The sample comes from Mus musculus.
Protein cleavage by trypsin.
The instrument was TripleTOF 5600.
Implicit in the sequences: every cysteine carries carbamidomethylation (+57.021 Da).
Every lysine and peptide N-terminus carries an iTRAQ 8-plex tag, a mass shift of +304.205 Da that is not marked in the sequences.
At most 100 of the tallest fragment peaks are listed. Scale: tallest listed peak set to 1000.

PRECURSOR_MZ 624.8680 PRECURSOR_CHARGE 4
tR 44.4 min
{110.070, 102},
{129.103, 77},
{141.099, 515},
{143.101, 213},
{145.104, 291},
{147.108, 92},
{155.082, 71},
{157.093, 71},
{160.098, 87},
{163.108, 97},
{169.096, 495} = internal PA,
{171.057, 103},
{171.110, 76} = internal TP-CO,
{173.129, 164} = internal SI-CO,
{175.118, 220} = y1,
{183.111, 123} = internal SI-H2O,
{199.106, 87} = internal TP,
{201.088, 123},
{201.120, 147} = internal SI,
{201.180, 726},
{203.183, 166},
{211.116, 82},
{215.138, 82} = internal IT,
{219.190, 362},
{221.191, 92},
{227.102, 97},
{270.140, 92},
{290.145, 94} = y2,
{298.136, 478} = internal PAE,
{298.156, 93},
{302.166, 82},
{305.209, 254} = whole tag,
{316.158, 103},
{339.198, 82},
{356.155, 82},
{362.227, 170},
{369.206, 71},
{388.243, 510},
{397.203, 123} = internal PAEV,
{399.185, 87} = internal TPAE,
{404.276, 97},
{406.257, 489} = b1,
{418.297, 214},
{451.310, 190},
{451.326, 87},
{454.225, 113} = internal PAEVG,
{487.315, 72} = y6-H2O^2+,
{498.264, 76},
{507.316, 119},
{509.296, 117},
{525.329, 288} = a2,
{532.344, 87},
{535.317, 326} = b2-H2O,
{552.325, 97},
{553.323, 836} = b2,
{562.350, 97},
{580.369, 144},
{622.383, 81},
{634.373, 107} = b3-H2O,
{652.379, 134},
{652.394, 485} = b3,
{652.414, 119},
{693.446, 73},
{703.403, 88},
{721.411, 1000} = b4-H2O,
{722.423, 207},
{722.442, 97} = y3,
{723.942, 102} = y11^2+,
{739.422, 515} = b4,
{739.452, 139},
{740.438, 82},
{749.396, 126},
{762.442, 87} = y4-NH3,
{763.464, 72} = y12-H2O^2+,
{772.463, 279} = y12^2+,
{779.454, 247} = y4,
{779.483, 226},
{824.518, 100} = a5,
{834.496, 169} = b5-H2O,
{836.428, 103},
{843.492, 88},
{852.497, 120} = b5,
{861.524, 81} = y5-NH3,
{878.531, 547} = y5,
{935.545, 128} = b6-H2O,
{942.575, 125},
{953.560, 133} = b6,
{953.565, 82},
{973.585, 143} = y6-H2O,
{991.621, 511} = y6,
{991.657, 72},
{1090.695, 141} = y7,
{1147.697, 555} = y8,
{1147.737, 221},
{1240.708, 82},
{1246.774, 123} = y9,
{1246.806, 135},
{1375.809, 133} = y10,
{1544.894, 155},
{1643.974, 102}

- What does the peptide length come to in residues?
  Number of residues: 18.

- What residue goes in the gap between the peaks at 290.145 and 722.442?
  Gap of 432.297 observed, consistent with residue mass 432.300 for lysine (K) with an iTRAQ 8-plex tag.

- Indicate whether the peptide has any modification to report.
  No, none.

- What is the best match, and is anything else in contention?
  TFVSITPAEVGVLVGKDR
Confidence in the match: 99%

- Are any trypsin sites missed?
  Missed sites: 1, after K16.

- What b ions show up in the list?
  b1, b2, b3, b4, b5 and b6.